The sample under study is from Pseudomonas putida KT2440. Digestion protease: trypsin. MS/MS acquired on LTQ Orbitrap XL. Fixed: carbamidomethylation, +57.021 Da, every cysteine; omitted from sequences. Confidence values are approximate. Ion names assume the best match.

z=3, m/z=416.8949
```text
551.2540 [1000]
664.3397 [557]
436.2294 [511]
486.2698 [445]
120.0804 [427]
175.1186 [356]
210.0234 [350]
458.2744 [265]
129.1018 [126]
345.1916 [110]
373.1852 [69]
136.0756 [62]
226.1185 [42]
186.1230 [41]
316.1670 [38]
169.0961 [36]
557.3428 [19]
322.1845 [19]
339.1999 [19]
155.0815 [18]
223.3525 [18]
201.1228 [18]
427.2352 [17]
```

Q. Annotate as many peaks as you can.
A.
- y1, 175.1186
- y2, 322.1845
- y3, 436.2294
- y4, 551.2540
- y5, 664.3397
- b2, 155.0815
- b3, 226.1185
- b4, 373.1852
- b5, 486.2698
- a4, 345.1916
- a5, 458.2744
- int PA, 169.0961
- int PAF, 316.1670
- imm(F), 120.0804

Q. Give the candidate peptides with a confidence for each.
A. GPAFLVLDNFR
Reliability: confident, 99%
Not ruled out: none in contention

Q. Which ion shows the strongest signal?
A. For m/z 551.2540, the assignment is y4: the last 4 residues (DNFR), charge 1+.

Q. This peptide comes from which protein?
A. Membrane-bound lytic murein transglycosylase (PP_4798, Q88DM7), residues 329 to 339.